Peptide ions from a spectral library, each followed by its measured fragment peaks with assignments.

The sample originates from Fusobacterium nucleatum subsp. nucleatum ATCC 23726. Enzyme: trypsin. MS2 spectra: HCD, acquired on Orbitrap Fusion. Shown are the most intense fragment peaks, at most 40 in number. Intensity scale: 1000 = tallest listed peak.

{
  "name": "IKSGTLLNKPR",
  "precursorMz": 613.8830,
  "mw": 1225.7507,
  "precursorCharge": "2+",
  "mz_values": [1113.670, 985.582, 968.563, 967.570, 941.559, 898.550, 841.530, 740.482, 627.396, 604.881, 557.343, 548.836, 548.334, 515.310, 514.313, 497.280, 493.296, 487.287, 484.289, 449.780, 400.267, 359.188, 341.184, 329.219, 311.210, 301.151, 273.171, 272.172, 255.147, 246.109, 244.130, 242.187, 226.118, 225.160, 197.165, 175.119, 173.461, 173.422, 129.122, 129.102],
  "intensity_values": [29, 1000, 106, 85, 16, 217, 65, 99, 119, 45, 279, 65, 51, 25, 86, 21, 110, 15, 22, 27, 42, 15, 17, 42, 18, 19, 15, 81, 15, 15, 27, 118, 15, 21, 25, 23, 30, 19, 18, 875],
  "assignment": ["y10+", "y9+", "y9-NH3+", "y9-H2O+", "", "y8+", "y7+", "y6+", "y5+", "prec-H2O++", "y10++", "y10-NH3++", "y10-H2O++", "", "y4+", "y4-NH3+", "y9++", "b5+", "y9-H2O++", "y8++", "y3+", "", "", "b3+", "b3-H2O+", "", "", "y2+", "y2-NH3+", "int SGT", "", "b2+", "", "b2-NH3+", "", "y1+", "", "", "", ""]
}
Estimated probability: 0.99

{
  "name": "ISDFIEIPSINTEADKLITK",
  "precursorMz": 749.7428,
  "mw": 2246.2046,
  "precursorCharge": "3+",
  "mz_values": [1429.794, 1332.740, 1245.706, 1182.639, 1132.626, 1069.553, 1018.579, 956.470, 917.532, 828.384, 788.491, 772.432, 771.944, 715.403, 706.894, 706.386, 602.428, 592.267, 505.233, 463.221, 445.207, 435.226, 412.220, 390.204, 376.188, 350.136, 316.152, 298.143, 280.167, 263.103, 261.160, 248.161, 243.135, 235.108, 233.165, 215.139, 201.123, 185.092, 173.450, 173.128],
  "intensity_values": [797, 125, 83, 234, 320, 178, 182, 92, 114, 107, 152, 164, 146, 1000, 178, 146, 153, 226, 160, 254, 83, 293, 96, 170, 183, 341, 399, 201, 109, 183, 130, 247, 365, 155, 138, 210, 189, 145, 87, 217],
  "assignment": ["y13+", "y12+", "y11+", "", "y10+", "", "y9+", "", "y8+", "", "y7+", "", "y14++", "y13++", "y13-NH3++", "", "y5+", "", "int DFIE", "b4+", "b4-H2O+", "a4+", "int PSIN", "int FIE", "int DFI", "int SDF", "b3+", "b3-H2O+", "", "int DF", "int FI", "y2+", "int IE", "int DF-CO", "int FI-CO", "int IT", "b2+", "int PS", "", "a2+"]
}
Estimated probability: 0.99

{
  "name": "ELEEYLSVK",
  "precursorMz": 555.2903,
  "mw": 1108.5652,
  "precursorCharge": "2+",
  "mz_values": [867.445, 849.436, 831.425, 738.403, 720.389, 609.361, 604.261, 586.253, 483.211, 475.218, 457.214, 446.297, 422.158, 404.146, 364.186, 354.167, 346.177, 333.214, 326.171, 293.114, 277.155, 259.093, 249.161, 246.182, 243.134, 241.082, 225.124, 215.139, 207.113, 197.128, 187.144, 173.451, 159.113, 147.112, 141.066, 136.076, 130.086, 129.102, 129.066, 120.080],
  "intensity_values": [492, 203, 74, 428, 135, 486, 80, 63, 127, 78, 71, 400, 108, 141, 67, 170, 98, 739, 51, 81, 65, 320, 59, 218, 159, 217, 333, 1000, 48, 995, 216, 82, 49, 375, 63, 291, 128, 191, 63, 48],
  "assignment": ["y7+", "y7-H2O+", "", "y6+", "y6-H2O+", "y5+", "", "", "b4-H2O+", "", "", "y4+", "int EEY", "int EEY-H2O", "int YLS", "b3-H2O+", "int YLS-H2O", "y3+", "", "int EY", "int YL", "int EE", "int YL-CO", "y2+", "b2+", "int EE-H2O", "b2-H2O+", "a2+", "", "", "", "", "", "y1+", "", "imm. Y", "y1-NH3+", "y1-H2O+", "", ""]
}
Estimated probability: 0.85
Also possible: EIEEYLSVK, 0.15